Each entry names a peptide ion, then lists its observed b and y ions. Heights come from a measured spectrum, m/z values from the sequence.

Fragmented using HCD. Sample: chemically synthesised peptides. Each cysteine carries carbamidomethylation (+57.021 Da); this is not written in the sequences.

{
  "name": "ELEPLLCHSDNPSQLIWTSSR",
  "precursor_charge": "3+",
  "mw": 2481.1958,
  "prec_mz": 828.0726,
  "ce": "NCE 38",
  "mz": [175.119, 243.134, 262.151, 349.183, 372.177, 375.201, 450.231, 582.313, 587.814, 636.310, 749.394, 814.395, 862.478, 894.410, 990.537, 1056.021, 1077.569, 1120.542, 1174.621, 1194.546, 1288.664, 1308.589, 1403.691, 1490.723, 1627.782, 1787.813],
  "intensity": [186, 374, 69, 178, 63, 19, 434, 11, 11, 999, 628, 46, 364, 30, 251, 19, 118, 16, 238, 14, 124, 34, 47, 125, 55, 24],
  "assignment": ["y1", "b2", "y2", "y3", "b3", "y6(2+)", "y4", "b5", "y10(2+)", "y5", "y6", "y14(2+)", "y7", "y15(2+)", "y8", "y18(2+)", "y9", "y19(2+)", "y10", "b10", "y11", "b11", "y12", "y13", "y14", "y15"]
}

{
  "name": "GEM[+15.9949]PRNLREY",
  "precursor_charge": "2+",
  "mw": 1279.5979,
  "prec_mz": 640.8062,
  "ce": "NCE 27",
  "mz": [182.081, 187.071, 311.124, 334.107, 467.225, 474.257, 485.748, 547.774, 550.269, 580.309, 694.352, 701.304, 814.388],
  "intensity": [106, 128, 48, 160, 64, 281, 297, 999, 300, 99, 88, 37, 29],
  "assignment": ["y1", "b2", "y2", "b3", "y3", "y7(2+)", "b8(2+)", "y8(2+)", "b9(2+)", "y4", "y5", "b6", "b7"]
}

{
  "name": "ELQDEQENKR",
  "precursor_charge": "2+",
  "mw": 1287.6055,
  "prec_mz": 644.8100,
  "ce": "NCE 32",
  "mz": [175.119, 303.214, 402.204, 417.257, 459.717, 523.747, 546.299, 580.289, 674.358, 803.401, 918.428],
  "intensity": [842, 128, 75, 268, 193, 85, 342, 115, 598, 529, 999],
  "assignment": ["y1", "y2", "y6(2+)", "y3", "y7(2+)", "y8(2+)", "y4", "y9(2+)", "y5", "y6", "y7"]
}

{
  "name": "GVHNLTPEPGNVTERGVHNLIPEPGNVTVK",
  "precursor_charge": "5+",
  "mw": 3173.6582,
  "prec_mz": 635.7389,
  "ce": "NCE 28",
  "mz": [147.113, 157.097, 294.156, 311.669, 347.229, 357.711, 360.195, 408.199, 424.717, 470.759, 521.283, 527.301, 608.309, 617.362, 622.331, 632.322, 670.336, 708.031, 714.414, 776.420, 843.457, 848.426, 910.463, 940.510, 1053.594],
  "intensity": [106, 40, 106, 81, 55, 138, 184, 161, 48, 181, 187, 68, 84, 85, 491, 73, 211, 95, 602, 201, 49, 151, 50, 999, 50],
  "assignment": ["y1", "b2", "b3", "b6(2+)", "y3", "y7(2+)", "b7(2+)", "b4", "b8(2+)", "y9(2+)", "b5", "y10(2+)", "b12(2+)", "y6", "b6", "b18(3+)", "b19(3+)", "b20(3+)", "y7", "y22(3+)", "y8", "b8", "b26(3+)", "y9", "y10"]
}

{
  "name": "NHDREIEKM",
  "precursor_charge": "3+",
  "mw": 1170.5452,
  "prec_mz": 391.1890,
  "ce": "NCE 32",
  "mz": [150.058, 252.109, 278.153, 326.644, 383.186, 447.707, 652.280, 894.406],
  "intensity": [999, 333, 122, 313, 121, 149, 221, 164],
  "assignment": ["y1", "b2", "y2", "b5(2+)", "b6(2+)", "b7(2+)", "b5", "b7"]
}

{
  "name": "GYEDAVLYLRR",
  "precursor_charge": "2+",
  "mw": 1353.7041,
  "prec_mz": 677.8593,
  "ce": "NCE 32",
  "mz": [175.119, 221.092, 331.220, 350.135, 360.729, 410.264, 444.304, 445.782, 465.162, 503.296, 536.199, 567.817, 607.367, 635.267, 649.349, 720.452, 748.351, 819.520, 890.557, 911.415, 1005.584, 1134.627, 1180.600],
  "intensity": [364, 193, 18, 38, 39, 58, 36, 999, 70, 248, 95, 99, 75, 52, 32, 99, 22, 47, 29, 10, 37, 25, 108],
  "assignment": ["y1", "b2", "y2", "b3", "y5(2+)", "y6(2+)", "y3", "y7(2+)", "b4", "y8(2+)", "b5", "y9(2+)", "y4", "b6", "y10(2+)", "y5", "b7", "y6", "y7", "b8", "y8", "y9", "b10"]
}

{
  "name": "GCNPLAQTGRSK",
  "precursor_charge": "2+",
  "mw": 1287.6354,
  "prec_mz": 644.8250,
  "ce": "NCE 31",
  "mz": [147.113, 218.059, 332.102, 429.155, 447.267, 479.277, 536.299, 548.315, 676.374, 747.411, 860.495, 957.548, 1071.591],
  "intensity": [152, 355, 122, 29, 53, 516, 237, 206, 290, 541, 154, 999, 171],
  "assignment": ["y1", "b2", "b3", "b4", "y4", "y9(2+)", "y10(2+)", "y5", "y6", "y7", "y8", "y9", "y10"]
}

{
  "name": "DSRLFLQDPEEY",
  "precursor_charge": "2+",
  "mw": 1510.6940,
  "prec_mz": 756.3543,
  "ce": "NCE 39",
  "mz": [182.081, 203.066, 311.124, 359.167, 366.706, 430.735, 472.251, 488.248, 537.219, 619.320, 652.246, 732.404, 860.462, 975.489, 1072.542, 1201.585, 1330.627],
  "intensity": [524, 40, 37, 323, 17, 10, 150, 11, 100, 333, 11, 267, 524, 999, 7, 97, 12],
  "assignment": ["y1", "b2", "y2", "b3", "b6(2+)", "b7(2+)", "b4", "b8(2+)", "y4", "b5", "y5", "b6", "b7", "b8", "b9", "b10", "b11"]
}

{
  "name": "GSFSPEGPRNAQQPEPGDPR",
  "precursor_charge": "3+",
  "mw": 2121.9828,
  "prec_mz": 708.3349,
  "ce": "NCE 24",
  "mz": [145.061, 175.119, 271.140, 272.172, 292.129, 379.161, 384.188, 448.217, 476.214, 512.246, 541.273, 550.760, 605.257, 614.789, 662.278, 670.315, 678.818, 727.345, 731.363, 759.874, 767.368, 791.866, 824.395, 872.922, 895.427, 915.432, 916.438, 926.416, 989.972, 1023.485, 1029.475, 1100.512, 1228.571, 1356.629, 1582.724],
  "intensity": [17, 12, 13, 999, 32, 134, 79, 9, 6, 6, 131, 12, 20, 39, 17, 95, 171, 9, 33, 58, 340, 67, 30, 436, 34, 6, 99, 147, 13, 6, 6, 16, 42, 101, 9],
  "assignment": ["b2", "y1", "y5(2+)", "y2", "b3", "b4", "y7(2+)", "y8(2+)", "b5", "y9(2+)", "y5", "b11(2+)", "b6", "b12(2+)", "b7", "y6", "b13(2+)", "b14(2+)", "y13(2+)", "y14(2+)", "y7", "b15(2+)", "y15(2+)", "y16(2+)", "y8", "b9", "y17(2+)", "b18(2+)", "y18(2+)", "y9", "b10", "b11", "b12", "b13", "b15"]
}

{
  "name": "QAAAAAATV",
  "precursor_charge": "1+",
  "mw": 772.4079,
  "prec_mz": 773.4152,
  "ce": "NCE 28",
  "mz": [200.103, 219.134, 271.140, 290.171, 342.177, 361.208, 413.214, 432.245, 484.251, 503.282, 555.289, 574.320, 656.336],
  "intensity": [223, 74, 432, 36, 639, 24, 811, 55, 999, 59, 596, 43, 256],
  "assignment": ["b2", "y2", "b3", "y3", "b4", "y4", "b5", "y5", "b6", "y6", "b7", "y7", "b8"]
}

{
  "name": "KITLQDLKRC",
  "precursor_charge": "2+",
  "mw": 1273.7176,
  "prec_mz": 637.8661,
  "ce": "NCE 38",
  "mz": [179.048, 242.186, 335.150, 343.234, 346.181, 410.211, 456.318, 463.245, 466.753, 517.277, 548.846, 573.819, 576.329, 584.377, 691.356, 699.404, 812.488, 819.414, 932.498, 1033.546, 1146.630],
  "intensity": [181, 144, 137, 57, 9, 43, 33, 107, 56, 157, 24, 36, 492, 7, 309, 28, 8, 443, 333, 999, 258],
  "assignment": ["y1", "b2", "y2", "b3", "y5(2+)", "y6(2+)", "b4", "y3", "y7(2+)", "y8(2+)", "b9(2+)", "y9(2+)", "y4", "b5", "y5", "b6", "b7", "y6", "y7", "y8", "y9"]
}